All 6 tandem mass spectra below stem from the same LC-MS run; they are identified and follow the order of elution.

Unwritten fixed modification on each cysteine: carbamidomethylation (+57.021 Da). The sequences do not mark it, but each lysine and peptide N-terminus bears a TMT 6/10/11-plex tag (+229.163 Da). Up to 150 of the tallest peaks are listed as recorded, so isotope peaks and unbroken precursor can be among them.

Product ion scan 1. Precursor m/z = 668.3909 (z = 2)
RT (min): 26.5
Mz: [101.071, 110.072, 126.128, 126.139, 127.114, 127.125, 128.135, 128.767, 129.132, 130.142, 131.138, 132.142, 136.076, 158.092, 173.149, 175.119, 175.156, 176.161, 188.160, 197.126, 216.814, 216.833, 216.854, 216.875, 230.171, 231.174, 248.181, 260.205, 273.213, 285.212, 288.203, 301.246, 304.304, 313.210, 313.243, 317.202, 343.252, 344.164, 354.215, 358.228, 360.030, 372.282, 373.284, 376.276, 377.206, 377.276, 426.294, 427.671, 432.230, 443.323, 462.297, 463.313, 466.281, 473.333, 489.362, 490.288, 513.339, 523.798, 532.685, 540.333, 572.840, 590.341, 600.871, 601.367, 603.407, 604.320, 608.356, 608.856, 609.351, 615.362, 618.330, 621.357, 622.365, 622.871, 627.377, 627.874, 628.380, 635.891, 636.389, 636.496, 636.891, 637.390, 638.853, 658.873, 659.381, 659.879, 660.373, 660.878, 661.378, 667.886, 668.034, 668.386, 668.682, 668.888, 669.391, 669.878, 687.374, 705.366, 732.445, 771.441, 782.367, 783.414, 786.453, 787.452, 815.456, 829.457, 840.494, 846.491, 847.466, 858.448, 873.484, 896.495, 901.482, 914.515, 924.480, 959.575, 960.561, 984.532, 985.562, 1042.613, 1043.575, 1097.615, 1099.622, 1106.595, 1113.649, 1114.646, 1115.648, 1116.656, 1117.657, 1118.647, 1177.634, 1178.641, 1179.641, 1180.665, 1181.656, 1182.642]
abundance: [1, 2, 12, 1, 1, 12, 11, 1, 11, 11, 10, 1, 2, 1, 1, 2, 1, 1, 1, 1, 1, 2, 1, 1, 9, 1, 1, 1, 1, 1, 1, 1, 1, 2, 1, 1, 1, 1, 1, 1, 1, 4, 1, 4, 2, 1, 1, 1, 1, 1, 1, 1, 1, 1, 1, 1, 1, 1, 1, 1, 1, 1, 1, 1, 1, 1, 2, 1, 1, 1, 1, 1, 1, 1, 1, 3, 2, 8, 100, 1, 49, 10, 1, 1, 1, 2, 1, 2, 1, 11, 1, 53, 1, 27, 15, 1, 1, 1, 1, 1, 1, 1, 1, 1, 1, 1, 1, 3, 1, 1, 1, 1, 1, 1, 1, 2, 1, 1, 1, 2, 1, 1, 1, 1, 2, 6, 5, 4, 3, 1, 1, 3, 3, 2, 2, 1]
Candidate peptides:
1. M[Oxidation]INENLK (90%)
Modifications: oxidation on M1; Calculated mass: 1334.7634 Da; Share of listed intensity explained: 74%; Backbone bonds with an ion: 6 of 6; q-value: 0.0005; From protein: Aldehyde dehydrogenase, dimeric NADP-preferring (Aldh3a1, P11883)
Fragment matches: tag reporter = 126.128 | tag reporter = 127.125 | tag reporter = 128.135 | tag reporter = 129.132 | tag reporter = 130.142 | tag reporter = 131.138 | tag reporter+i = 132.142 | whole tag = 230.171 | whole tag+i = 231.174 | y1 = 376.276 | b1 = 377.206 | y1+i = 377.276 | b2-CH4SO = 426.294 | a2 = 462.297 | y2 = 489.362 | b2 = 490.288 | b3-CH4SO = 540.333 | y3 = 603.407 | parent-CH4SO(2+) = 636.389 | parent-CH4SO(2+)+i = 636.891 | parent-CH4SO(2+)+2i = 637.390 | parent-H2O(2+) = 659.381 | parent-NH3(2+) = 659.879 | parent(2+) = 668.386 | parent(2+)+i = 668.888 | parent(2+)+2i = 669.391 | y4 = 732.445 | y5-NH3 = 829.457 | y5 = 846.491 | y6 = 959.575

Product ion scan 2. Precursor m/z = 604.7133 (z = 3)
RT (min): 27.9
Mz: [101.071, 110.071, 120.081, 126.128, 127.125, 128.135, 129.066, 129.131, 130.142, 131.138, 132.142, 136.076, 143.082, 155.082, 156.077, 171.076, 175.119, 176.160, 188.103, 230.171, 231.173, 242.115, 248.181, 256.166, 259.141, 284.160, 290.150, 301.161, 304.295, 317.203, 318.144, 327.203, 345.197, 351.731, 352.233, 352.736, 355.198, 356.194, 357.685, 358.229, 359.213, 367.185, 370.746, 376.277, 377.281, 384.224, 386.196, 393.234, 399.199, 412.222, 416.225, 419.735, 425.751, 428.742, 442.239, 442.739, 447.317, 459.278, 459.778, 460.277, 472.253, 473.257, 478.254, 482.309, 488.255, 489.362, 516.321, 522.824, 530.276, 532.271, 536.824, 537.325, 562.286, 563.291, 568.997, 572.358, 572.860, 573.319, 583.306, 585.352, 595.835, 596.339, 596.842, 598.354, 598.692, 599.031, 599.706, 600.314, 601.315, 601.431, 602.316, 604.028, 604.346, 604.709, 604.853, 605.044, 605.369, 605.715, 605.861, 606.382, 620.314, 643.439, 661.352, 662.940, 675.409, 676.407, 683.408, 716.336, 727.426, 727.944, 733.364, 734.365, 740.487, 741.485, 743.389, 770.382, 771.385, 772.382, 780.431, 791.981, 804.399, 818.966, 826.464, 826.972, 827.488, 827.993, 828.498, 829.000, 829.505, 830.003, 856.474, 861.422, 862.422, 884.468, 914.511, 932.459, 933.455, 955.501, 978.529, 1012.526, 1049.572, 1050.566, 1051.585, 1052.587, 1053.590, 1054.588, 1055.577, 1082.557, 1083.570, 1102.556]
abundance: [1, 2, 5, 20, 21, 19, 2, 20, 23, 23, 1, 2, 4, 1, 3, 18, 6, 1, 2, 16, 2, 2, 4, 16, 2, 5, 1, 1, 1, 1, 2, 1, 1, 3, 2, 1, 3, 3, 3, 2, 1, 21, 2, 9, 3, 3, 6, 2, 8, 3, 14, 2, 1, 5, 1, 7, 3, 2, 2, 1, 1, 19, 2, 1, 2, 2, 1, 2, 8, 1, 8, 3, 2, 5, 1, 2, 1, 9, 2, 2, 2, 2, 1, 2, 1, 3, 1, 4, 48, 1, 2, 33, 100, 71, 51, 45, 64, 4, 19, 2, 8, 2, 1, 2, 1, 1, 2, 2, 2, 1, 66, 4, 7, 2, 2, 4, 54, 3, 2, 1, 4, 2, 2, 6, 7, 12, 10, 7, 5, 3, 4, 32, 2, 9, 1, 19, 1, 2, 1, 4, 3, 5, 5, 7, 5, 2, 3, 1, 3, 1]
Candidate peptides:
1. EEINKPPVAK (90%)
Modifications: only the fixed ones; Calculated mass: 1811.1125 Da; Share of listed intensity explained: 26%; Backbone bonds with an ion: 6 of 9; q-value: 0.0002
Fragment matches: tag reporter = 126.128 | tag reporter = 127.125 | tag reporter = 128.135 | tag reporter = 129.131 | tag reporter = 130.142 | tag reporter = 131.138 | tag reporter+i = 132.142 | whole tag = 230.171 | whole tag+i = 231.173 | b1 = 359.213 | y5(2+) = 370.746 | y1 = 376.277 | y1+i = 377.281 | y2 = 447.317 | b2 = 488.255 | b5(2+) = 536.824 | b5(2+)+i = 537.325 | b6(2+) = 585.352 | parent-NH3(3+) = 599.031 | parent(3+) = 604.709 | parent(3+)+i = 605.044 | y4 = 643.439 | y8(2+) = 662.940 | b8(2+) = 683.408 | y5 = 740.487 | y5+i = 741.485

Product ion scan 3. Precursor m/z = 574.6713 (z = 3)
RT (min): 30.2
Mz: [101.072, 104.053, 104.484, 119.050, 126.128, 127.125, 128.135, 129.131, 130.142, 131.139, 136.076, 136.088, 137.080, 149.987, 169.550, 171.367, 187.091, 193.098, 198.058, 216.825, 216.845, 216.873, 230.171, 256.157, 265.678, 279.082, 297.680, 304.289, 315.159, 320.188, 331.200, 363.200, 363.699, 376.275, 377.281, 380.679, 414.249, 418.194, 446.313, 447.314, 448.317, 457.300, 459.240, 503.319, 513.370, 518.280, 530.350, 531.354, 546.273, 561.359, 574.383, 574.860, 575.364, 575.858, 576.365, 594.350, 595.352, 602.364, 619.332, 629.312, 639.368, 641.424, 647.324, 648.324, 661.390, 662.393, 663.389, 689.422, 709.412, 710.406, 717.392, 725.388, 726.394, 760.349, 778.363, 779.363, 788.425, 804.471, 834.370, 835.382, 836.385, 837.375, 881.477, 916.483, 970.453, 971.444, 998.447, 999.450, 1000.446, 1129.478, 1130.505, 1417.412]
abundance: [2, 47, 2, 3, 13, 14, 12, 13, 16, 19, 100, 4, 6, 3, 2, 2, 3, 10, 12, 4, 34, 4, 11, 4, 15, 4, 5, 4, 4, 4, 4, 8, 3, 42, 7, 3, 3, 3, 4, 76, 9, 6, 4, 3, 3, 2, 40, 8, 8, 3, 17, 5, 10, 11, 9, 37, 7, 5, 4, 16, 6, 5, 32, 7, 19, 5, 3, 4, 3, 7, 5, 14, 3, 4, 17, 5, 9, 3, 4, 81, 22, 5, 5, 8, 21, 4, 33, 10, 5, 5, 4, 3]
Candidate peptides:
1. IVAQYTQQNAK (98%)
Modifications: only the fixed ones; Calculated mass: 1720.9878 Da; Share of listed intensity explained: 33%; Backbone bonds with an ion: 7 of 10; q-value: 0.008; From protein: SKI3 subunit of superkiller complex (Skic3, D3ZL50)
Fragment matches: imm Q = 101.072 | tag reporter = 126.128 | tag reporter = 127.125 | tag reporter = 128.135 | tag reporter = 129.131 | tag reporter = 130.142 | tag reporter = 131.139 | imm Y = 136.076 | imm Y+i = 137.080 | whole tag = 230.171 | y1 = 376.275 | y1+i = 377.281 | y2 = 447.314 | y2+i = 448.317 | b3 = 513.370 | y3 = 561.359 | b4 = 641.424 | y4 = 689.422 | b5 = 804.471
Apparently also in the isolation window: DNSTMGYMM[Oxidation]AK [z=3] - b2 = 459.240 | b3 = 546.273 | y3 = 594.350 | b4 = 647.324 | y4 = 725.388 | b5 = 778.363 | b6 = 835.382 | b7 = 998.447

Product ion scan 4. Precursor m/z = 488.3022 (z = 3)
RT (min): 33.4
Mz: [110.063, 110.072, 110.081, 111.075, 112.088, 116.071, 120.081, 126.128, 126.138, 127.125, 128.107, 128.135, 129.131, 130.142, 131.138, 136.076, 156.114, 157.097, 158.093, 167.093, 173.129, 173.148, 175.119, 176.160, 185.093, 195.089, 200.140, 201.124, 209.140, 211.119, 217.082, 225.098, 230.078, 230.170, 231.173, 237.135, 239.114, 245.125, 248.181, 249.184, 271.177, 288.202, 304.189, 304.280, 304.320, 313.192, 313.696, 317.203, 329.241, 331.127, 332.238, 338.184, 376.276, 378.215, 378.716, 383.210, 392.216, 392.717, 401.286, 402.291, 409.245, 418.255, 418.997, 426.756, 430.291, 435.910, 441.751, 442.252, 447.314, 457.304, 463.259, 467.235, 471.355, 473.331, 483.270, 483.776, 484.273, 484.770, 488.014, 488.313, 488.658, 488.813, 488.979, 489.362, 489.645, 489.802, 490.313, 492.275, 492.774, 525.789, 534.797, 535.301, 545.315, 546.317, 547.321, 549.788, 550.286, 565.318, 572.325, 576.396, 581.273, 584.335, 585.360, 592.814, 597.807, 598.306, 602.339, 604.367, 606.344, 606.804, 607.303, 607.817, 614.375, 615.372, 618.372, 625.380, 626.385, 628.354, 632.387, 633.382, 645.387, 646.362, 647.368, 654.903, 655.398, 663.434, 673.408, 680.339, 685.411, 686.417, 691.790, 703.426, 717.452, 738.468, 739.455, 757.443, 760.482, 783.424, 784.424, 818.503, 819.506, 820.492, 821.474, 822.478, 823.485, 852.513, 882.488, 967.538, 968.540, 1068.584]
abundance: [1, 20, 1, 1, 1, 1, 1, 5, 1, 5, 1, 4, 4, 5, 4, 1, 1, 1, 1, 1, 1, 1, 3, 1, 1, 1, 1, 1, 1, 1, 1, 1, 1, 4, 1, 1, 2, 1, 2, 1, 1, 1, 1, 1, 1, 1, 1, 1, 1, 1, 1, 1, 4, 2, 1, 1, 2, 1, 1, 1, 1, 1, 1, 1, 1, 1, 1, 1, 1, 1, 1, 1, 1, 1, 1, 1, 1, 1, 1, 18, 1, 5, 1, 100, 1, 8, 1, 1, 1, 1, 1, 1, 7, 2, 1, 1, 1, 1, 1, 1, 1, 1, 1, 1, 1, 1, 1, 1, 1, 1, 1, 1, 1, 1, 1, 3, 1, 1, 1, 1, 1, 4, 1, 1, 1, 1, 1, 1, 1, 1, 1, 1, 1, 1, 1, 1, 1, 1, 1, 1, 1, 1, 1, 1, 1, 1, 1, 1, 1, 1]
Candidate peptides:
1. STLTAPSSLK (90%)
Modifications: only the fixed ones; Calculated mass: 1461.8808 Da; Share of listed intensity explained: 15%; Backbone bonds with an ion: 7 of 9; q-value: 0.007; From protein: SEC24 homolog B, COPII coat complex component (Sec24b, A0ABK0LR69)
Fragment matches: tag reporter = 126.128 | tag reporter = 127.125 | tag reporter = 128.135 | tag reporter = 129.131 | tag reporter = 130.142 | tag reporter = 131.138 | whole tag = 230.170 | whole tag+i = 231.173 | b1 = 317.203 | y1 = 376.276 | b2 = 418.255 | y2-H2O = 471.355 | y3 = 576.396 | b4-H2O = 614.375 | b4 = 632.387 | y4 = 663.434 | b5-H2O = 685.411 | b5 = 703.426 | y5 = 760.482

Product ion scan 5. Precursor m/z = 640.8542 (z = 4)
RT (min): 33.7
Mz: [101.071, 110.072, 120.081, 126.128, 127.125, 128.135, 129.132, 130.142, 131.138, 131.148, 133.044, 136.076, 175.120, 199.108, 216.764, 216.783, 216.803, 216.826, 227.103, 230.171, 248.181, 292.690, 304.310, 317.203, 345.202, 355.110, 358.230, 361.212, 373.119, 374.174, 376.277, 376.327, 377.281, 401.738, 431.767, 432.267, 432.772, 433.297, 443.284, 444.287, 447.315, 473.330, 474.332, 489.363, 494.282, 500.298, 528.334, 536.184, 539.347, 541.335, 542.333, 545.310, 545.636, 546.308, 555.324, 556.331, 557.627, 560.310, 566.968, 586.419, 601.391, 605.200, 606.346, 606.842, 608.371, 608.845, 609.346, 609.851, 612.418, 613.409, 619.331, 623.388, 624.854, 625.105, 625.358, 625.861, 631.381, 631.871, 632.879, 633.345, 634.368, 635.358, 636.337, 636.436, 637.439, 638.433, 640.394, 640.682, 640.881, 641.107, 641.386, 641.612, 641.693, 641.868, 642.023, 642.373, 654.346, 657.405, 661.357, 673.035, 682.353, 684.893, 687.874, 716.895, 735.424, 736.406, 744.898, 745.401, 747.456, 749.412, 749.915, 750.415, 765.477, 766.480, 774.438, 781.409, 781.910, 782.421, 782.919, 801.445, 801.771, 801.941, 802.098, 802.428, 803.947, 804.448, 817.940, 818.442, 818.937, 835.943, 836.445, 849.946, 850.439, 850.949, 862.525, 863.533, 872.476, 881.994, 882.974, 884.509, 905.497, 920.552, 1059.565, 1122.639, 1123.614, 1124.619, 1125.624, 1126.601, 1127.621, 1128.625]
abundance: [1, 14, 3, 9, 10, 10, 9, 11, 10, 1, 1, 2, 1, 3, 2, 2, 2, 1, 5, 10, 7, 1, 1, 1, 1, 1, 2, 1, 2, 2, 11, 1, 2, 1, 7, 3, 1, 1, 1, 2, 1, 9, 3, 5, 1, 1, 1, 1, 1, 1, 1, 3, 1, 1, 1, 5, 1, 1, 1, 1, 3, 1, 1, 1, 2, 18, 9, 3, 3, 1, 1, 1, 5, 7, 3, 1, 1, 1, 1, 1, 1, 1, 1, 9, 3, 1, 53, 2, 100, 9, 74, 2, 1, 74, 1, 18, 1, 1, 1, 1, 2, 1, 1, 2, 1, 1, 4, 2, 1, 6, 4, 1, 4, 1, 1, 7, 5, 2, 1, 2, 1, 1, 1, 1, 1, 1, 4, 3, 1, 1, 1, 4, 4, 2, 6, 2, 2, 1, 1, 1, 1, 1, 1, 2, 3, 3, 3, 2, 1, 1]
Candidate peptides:
1. VSETRPSTM[Oxidation]VVEHPEFLK (98%)
Modifications: oxidation on M9; Calculated mass: 2559.3773 Da; Share of listed intensity explained: 25%; Backbone bonds with an ion: 9 of 17; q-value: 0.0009; From protein: Gelsolin (Gsn, Q68FP1)
Fragment matches: imm H = 110.072 | imm F = 120.081 | tag reporter = 126.128 | tag reporter = 127.125 | tag reporter = 128.135 | tag reporter = 129.132 | tag reporter = 130.142 | tag reporter = 131.138 | tag reporter = 131.148 | whole tag = 230.171 | int PEF = 374.174 | y1 = 376.277 | y1+i = 377.281 | b5(2+) = 401.738 | y5(2+) = 431.767 | y5(2+)+i = 432.267 | y5(2+)+2i = 432.772 | y2 = 489.363 | y6(2+) = 500.298 | b3 = 545.310 | b3+i = 546.308 | b13(3+) = 566.968 | parent-CH4SO(4+) = 624.854 | parent-CH4SO(4+)+i = 625.105 | parent-CH4SO(4+)+2i = 625.358 | y3 = 636.436 | y3+i = 637.439 | b11(2+) = 716.895 | y4-H2O = 747.456 | y4 = 765.477 | y4+i = 766.480 | b12(2+) = 781.409 | b12(2+)+i = 781.910 | b13(2+) = 849.946 | y5 = 862.525 | y5+i = 863.533
Apparently also in the isolation window: MAQTIMK [z=2] - b3 = 560.310 | b4 = 661.357 | b5 = 774.438 | y6 = 920.552

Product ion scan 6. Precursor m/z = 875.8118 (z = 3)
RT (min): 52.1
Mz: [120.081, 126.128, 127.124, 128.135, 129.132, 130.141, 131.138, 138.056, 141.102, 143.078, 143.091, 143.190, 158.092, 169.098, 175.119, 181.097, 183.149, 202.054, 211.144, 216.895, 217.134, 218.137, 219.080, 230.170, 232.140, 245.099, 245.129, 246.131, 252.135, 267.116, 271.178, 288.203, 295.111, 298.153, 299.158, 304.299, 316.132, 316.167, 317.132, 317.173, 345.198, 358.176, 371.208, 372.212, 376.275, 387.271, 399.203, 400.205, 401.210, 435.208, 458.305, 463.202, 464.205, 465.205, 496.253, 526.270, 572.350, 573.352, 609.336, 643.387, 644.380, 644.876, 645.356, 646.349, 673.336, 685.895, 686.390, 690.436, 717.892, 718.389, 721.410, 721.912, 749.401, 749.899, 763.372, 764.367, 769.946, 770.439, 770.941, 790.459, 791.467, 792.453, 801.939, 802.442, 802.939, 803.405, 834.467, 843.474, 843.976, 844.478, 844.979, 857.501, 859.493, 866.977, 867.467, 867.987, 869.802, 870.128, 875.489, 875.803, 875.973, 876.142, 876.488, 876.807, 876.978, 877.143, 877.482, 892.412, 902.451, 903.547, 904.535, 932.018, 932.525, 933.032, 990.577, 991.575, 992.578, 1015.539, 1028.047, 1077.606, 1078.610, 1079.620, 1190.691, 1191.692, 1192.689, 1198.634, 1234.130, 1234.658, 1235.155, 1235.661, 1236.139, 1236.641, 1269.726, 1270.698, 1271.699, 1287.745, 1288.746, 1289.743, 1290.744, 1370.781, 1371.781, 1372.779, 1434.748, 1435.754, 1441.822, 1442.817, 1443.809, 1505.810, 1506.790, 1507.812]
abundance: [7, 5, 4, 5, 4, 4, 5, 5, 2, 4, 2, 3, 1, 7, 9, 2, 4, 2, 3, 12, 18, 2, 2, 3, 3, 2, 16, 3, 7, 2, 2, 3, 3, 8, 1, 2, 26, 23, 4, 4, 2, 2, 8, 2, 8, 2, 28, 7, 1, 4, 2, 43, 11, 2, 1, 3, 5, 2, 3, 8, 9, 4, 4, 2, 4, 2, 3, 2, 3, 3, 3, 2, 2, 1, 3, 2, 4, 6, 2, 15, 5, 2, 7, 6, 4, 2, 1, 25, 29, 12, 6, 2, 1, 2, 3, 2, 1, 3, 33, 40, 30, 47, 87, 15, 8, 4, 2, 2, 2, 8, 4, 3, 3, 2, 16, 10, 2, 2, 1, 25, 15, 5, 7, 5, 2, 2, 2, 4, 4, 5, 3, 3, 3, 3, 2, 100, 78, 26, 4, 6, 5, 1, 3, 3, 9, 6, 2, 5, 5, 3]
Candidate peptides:
1. DNIACVILTFKEPFGTEGR (90%)
Modifications: only the fixed ones; Calculated mass: 2624.4038 Da; Share of listed intensity explained: 14%; Backbone bonds with an ion: 10 of 18; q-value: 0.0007; From protein: Glucose-6-phosphate 1-dehydrogenase (G6pdx, P05370)
Fragment matches: imm F = 120.081 | tag reporter = 126.128 | tag reporter = 127.124 | tag reporter = 128.135 | tag reporter = 129.132 | tag reporter = 130.141 | tag reporter = 131.138 | y1-NH3 = 158.092 | y1 = 175.119 | y3(2+) = 181.097 | whole tag = 230.170 | y2 = 232.140 | b1 = 345.198 | y11(2+) = 749.401 | y11(2+)+i = 749.899 | y7 = 763.372 | b5 = 803.405 | parent-H2O(3+) = 869.802 | parent-NH3(3+) = 870.128 | parent(3+) = 875.803 | parent(3+)+i = 876.142 | y8 = 892.412 | b6 = 902.451 | b12(2+) = 932.018 | b12(2+)+i = 932.525 | b12(2+)+2i = 933.032 | b7 = 1015.539

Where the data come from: The biological material was derived from Rattus norvegicus. Proteins were cut into peptides with trypsin. Recorded with HCD fragmentation (instrument: Q Exactive HF).